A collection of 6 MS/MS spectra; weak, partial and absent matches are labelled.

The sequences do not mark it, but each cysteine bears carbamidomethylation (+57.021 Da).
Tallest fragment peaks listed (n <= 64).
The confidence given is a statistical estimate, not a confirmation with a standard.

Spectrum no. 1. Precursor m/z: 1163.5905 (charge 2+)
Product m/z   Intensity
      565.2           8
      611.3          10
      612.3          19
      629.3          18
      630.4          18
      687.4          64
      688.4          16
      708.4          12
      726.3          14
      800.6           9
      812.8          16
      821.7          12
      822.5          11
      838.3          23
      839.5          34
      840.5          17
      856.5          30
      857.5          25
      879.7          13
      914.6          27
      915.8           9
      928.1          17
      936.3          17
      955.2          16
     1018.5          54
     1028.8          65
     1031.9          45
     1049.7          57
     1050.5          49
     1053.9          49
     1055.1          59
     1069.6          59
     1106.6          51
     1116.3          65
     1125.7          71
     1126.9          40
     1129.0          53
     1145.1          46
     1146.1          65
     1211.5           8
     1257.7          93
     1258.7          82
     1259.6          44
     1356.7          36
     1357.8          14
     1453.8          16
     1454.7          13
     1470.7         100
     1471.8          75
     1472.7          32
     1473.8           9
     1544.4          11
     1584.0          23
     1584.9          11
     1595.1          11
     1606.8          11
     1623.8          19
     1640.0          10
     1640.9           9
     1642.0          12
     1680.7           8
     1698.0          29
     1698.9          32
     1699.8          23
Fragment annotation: 630.4 -> y5, 687.4 -> y6, 800.6 -> y7, 914.6 -> y8, 1257.7 -> y11, 1356.7 -> y12, 1470.7 -> y13, 1584.0 -> y14, 1698.0 -> y15, 629.3 -> b6, 856.5 -> b8, 1069.6 -> b10, 1640.0 -> b15, 1453.8 -> y13-NH3, 1680.7 -> y15-NH3, 611.3 -> b6-H2O, 612.3 -> b6-NH3, 726.3 -> b7-NH3, 839.5 -> b8-NH3, 688.4 -> y6 iso1, 840.5 -> b8-NH3 iso1, 915.8 -> y8 iso1, 1258.7 -> y11 iso1, 1357.8 -> y12 iso1, 1454.7 -> y13-NH3 iso1, 1471.8 -> y13 iso1, 1584.9 -> y14 iso1, 1640.9 -> b15 iso1, 1698.9 -> y15 iso1
Candidates: {"SLNSNININVNN[+0.9840]NNIGQQQVK": "45%", "SLNSNININVN[+0.9840]NNNIGQQQVK": "40%", "SLNSNININVNNN[+0.9840]NIGQQQVK": "10%"}
Taxon: Saccharomyces cerevisiae
Observed mass: 2325.166 Da

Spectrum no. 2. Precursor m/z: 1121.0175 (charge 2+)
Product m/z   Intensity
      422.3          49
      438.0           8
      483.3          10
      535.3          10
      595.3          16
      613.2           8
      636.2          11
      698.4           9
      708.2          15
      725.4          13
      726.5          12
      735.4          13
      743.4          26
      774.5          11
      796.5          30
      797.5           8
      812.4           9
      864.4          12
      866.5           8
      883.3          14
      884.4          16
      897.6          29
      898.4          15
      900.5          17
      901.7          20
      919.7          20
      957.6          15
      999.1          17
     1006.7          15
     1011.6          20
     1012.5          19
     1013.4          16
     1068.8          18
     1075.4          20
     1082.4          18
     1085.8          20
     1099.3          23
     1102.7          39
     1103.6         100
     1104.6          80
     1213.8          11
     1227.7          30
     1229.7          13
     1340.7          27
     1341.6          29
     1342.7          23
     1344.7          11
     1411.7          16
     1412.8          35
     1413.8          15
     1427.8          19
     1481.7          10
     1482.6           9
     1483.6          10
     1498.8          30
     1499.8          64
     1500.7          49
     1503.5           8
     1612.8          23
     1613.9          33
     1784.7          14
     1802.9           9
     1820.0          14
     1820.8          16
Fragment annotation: 422.3 -> y4, 535.3 -> y5, 796.5 -> y7, 897.6 -> y8, 1012.5 -> y9, 1227.7 -> y11, 1341.6 -> y12, 1412.8 -> y13, 1499.8 -> y14, 1612.8 -> y15, 900.5 -> b9, 1229.7 -> b12, 1344.7 -> b13, 1820.0 -> b17, 483.3 -> b5-NH3, 725.4 -> b7-NH3, 812.4 -> b8-NH3, 1427.8 -> b14-H2O, 1802.9 -> b17-NH3, 797.5 -> y7 iso1, 898.4 -> y8 iso1, 1342.7 -> y12 iso1, 1413.8 -> y13 iso1, 1500.7 -> y14 iso1, 1820.8 -> b17 iso1
Candidates: {"ISNANEISANTNN[+0.9840]TCTISTSK": "60%", "ISNANEISANTN[+0.9840]NTCTISTSK": "20%", "ISNAN[+0.9840]EISANTNNTCTISTSK": "5%", "ISN[+0.9840]ANEISANTNNTCTISTSK": "5%"}
Taxon: Saccharomyces cerevisiae
Observed mass: 2240.020 Da

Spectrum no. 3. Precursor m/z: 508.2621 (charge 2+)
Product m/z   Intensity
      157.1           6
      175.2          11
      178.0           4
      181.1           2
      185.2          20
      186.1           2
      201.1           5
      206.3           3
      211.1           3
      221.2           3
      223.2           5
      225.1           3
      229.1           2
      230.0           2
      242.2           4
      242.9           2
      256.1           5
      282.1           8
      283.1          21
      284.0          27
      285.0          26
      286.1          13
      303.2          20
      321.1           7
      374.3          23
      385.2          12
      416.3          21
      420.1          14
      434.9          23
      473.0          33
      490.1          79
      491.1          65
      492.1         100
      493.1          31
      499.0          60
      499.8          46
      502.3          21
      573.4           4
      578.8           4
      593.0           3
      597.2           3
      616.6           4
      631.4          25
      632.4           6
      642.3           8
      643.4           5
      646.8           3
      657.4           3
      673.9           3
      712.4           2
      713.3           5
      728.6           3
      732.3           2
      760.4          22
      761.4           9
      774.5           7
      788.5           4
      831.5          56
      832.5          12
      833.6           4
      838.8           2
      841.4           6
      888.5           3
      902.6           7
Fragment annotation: 175.2 -> y1, 303.2 -> y2, 374.3 -> y3, 502.3 -> y4, 631.4 -> y5, 760.4 -> y6, 831.5 -> y7, 416.3 -> y7^2, 902.6 -> y8, 185.2 -> b2, 256.1 -> b3, 385.2 -> b4, 642.3 -> b6, 713.3 -> b7, 841.4 -> b8, 499.0 -> precursor-H2O^2, 632.4 -> y5 iso1, 761.4 -> y6 iso1, 832.5 -> y7 iso1
Candidates: {"[+42.0106]-AAAEEQAKR": "80%", "something else": "20%"}
Observed mass: 1014.510 Da

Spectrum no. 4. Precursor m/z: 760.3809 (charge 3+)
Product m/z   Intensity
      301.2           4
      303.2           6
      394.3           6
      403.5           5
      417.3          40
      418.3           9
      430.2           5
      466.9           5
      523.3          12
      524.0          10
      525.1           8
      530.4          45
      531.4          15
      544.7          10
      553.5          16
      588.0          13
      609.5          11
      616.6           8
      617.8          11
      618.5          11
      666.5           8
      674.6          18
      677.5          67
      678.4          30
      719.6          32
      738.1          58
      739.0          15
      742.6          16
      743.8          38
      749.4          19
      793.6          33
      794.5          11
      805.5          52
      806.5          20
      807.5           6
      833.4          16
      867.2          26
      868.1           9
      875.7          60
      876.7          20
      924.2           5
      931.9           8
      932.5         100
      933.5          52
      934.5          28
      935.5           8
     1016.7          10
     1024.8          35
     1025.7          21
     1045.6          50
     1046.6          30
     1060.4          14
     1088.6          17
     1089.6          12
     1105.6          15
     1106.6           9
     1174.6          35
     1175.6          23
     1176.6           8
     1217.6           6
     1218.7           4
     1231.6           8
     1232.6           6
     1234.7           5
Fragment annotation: no assignments
Candidates: no reliable match
Observed mass: 2278.121 Da

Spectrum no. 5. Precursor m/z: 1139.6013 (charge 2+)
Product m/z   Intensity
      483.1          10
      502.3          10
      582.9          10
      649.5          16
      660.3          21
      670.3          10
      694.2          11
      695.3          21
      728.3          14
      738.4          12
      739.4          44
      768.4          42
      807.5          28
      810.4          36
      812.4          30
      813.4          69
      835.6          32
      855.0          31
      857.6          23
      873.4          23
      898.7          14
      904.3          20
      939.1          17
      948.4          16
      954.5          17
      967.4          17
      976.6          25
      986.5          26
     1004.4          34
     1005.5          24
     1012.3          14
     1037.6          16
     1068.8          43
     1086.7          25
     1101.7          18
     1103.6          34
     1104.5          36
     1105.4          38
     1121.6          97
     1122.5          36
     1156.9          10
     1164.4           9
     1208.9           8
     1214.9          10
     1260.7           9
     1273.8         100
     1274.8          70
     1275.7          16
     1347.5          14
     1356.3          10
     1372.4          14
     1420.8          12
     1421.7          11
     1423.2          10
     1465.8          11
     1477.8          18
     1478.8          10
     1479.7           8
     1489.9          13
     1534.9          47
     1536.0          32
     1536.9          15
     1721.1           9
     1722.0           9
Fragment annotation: 502.3 -> y4, 649.5 -> y5, 835.6 -> y7, 1273.8 -> y11, 1420.8 -> y12, 1477.8 -> y13, 739.4 -> y13^2, 1534.9 -> y14, 768.4 -> y14^2, 1721.1 -> y15, 857.6 -> b8, 1004.4 -> b9, 986.5 -> b9-H2O, 976.6 -> a9, 1005.5 -> b9 iso1, 1274.8 -> y11 iso1, 1421.7 -> y12 iso1, 1478.8 -> y13 iso1, 1536.0 -> y14 iso1, 1722.0 -> y15 iso1
Candidates: {"IEEQGWGGFPLDISVFLLEK via the M+1 peak": "90%"}
Calculated mass: 2276.1729 Da
Cleavages seen: 8 of 19
Taxon: Saccharomyces cerevisiae
Observed mass: 2277.188 Da (M+1 peak)

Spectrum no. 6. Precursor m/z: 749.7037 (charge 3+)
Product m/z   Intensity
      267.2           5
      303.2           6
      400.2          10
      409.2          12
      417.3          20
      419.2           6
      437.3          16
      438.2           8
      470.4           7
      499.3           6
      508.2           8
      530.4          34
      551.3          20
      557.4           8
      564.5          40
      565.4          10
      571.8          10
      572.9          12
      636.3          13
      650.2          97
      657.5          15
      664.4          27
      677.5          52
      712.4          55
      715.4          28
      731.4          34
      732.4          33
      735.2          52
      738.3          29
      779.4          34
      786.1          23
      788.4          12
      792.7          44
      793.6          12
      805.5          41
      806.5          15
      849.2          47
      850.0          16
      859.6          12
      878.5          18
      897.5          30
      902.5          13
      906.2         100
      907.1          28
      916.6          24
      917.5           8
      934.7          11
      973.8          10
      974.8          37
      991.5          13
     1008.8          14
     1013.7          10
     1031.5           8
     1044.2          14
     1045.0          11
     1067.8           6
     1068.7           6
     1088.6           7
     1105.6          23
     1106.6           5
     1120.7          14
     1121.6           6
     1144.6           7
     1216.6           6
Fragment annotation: no assignments
Candidates: none found
Observed mass: 2246.089 Da

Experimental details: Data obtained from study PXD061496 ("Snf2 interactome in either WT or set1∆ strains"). The biological source of the sample is Saccharomyces cerevisiae. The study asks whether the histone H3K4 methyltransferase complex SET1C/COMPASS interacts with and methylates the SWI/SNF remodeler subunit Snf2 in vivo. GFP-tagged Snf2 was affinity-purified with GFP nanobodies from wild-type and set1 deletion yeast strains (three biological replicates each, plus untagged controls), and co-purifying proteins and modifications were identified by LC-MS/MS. Protein cleavage by trypsin. Which instrument? Orbitrap Fusion. MS2 resolution: low (0.5 m/z tolerance).